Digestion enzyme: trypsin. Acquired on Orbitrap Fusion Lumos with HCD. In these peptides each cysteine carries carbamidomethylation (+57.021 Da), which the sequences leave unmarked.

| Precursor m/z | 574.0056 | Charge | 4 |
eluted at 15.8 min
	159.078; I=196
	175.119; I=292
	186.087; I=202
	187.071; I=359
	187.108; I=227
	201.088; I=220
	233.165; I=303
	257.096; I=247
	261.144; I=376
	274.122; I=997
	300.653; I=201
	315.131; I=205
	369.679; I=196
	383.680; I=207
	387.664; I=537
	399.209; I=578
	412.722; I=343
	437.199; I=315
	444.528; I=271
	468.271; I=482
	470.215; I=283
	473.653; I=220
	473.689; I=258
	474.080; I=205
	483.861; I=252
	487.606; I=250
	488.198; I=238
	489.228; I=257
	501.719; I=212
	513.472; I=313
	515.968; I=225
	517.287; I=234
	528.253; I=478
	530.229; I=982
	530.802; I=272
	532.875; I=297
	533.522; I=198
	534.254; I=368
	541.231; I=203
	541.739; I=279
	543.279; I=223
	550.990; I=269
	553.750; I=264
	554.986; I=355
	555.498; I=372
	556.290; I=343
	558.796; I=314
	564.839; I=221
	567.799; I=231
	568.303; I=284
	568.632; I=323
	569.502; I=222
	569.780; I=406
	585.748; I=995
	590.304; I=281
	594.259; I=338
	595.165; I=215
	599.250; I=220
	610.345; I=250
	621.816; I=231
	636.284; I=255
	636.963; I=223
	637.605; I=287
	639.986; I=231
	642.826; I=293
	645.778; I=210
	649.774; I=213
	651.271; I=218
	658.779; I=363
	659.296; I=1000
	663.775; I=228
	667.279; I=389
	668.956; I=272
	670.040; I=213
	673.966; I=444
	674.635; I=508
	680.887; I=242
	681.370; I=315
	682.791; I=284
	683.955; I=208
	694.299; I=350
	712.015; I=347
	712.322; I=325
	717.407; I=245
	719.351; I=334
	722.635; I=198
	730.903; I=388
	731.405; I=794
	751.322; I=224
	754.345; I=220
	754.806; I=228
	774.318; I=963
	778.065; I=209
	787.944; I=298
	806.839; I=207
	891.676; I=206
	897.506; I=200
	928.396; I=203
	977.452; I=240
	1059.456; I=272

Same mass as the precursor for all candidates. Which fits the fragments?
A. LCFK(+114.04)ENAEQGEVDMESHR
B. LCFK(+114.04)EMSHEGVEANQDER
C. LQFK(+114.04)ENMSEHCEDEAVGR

Option: A; peptide: LCFK(+114.04)ENAEQGEVDMESHR. Counting the matched b and y ions gives 19 for A, 5 for B and 1 for C.

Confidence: firm
Assignments: 175.119 is y_1 | 274.122 is b_2 | 315.131 is int. ENA | 387.664 is y_6²⁺ | 399.209 is y_3 | 437.199 is y_7²⁺ | 489.228 is b_7²⁺ | 501.719 is y_8²⁺ | 528.253 is y_4 | 530.229 is y_9²⁺ | 553.750 is b_8²⁺ | 569.502 is parent-H2O⁴⁺ | 585.748 is y_10-NH3²⁺ | 594.259 is y_10²⁺ | 649.774 is y_11-H2O²⁺ | 658.779 is y_11²⁺ | 659.296 is y_5 | 673.966 is y_16³⁺ | 694.299 is y_12²⁺ | 751.322 is y_13²⁺ | 774.318 is y_6 | 806.839 is y_14-H2O²⁺ | 928.396 is y_15-NH3²⁺ | 977.452 is b_7 | 1059.456 is y_9